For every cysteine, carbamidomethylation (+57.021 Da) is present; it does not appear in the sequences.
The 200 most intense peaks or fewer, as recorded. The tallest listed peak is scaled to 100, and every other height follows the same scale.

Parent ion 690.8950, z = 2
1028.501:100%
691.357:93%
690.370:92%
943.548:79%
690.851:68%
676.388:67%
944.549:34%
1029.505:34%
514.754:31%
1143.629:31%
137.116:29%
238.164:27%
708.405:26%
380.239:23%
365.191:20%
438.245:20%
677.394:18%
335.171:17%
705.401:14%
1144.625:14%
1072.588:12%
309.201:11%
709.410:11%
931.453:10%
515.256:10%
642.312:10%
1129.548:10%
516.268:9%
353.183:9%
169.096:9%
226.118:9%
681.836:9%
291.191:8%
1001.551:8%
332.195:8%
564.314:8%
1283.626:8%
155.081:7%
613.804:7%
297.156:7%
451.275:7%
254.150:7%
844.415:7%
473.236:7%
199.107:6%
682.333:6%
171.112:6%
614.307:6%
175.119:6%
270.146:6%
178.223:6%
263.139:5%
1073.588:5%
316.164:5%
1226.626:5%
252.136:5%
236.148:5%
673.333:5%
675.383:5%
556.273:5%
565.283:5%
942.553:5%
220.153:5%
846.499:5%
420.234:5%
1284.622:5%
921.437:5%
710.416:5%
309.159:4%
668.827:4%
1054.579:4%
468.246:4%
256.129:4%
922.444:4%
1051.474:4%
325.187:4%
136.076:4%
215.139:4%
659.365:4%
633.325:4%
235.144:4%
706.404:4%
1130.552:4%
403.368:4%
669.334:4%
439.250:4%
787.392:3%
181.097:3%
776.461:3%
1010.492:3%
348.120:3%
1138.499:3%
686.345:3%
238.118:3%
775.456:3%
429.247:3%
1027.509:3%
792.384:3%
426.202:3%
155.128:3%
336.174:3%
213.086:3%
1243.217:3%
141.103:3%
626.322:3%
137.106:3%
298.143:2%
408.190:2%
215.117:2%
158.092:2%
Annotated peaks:
155.128 → y1 +K(+8.01)
380.239 → y3 +PQ
451.275 → y4 +A
676.388 → y6 +PQ
775.456 → y7 +V
846.499 → y8 +A
943.548 → y9 +P
1072.588 → y10 +E
1143.629 → y11 +A
238.164 → b2 +TK(+8.01)
309.201 → b3 +A
438.245 → b4 +E
705.401 → b7 +PAV
1001.551 → b10 +PQA
137.116 → y1-H2O
659.365 → y6-NH3
1054.579 → y10-H2O
220.153 → b2-H2O
291.191 → b3-H2O
420.234 → b4-H2O
297.156 → int(PQA)
325.187 → int(VPQ)
564.314 → int(PAVPQA)
439.250 → b4+i
677.394 → y6+i
706.404 → b7+i
944.549 → y9+i
1073.588 → y10+i
1144.625 → y11+i
Ranking: {"TK(+8.01)AEPAVPQAPQK(+8.01)": "99%"}
Modifications: a heavy SILAC label on K2 and a heavy SILAC label on K13
Molecular formula: C48[13C]12H101N13[15N]4O19
Precursor mass error: +0.8 ppm
Share of listed intensity explained: 35%
Bond coverage: 9 of 12
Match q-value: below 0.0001
Order taken from the database: T1-K2, P8-Q9, P11-Q12

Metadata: Sample source (organism): Homo sapiens. The sample: strain: PC-3; material: cells; extract: streptavidin pull-down of APEX-biotinylated proteins; silac mix: light empty-vector APEX control and heavy APEX-G3BP1. Cleavage enzyme: trypsin. Data were collected with HCD fragmentation on Orbitrap Fusion Lumos.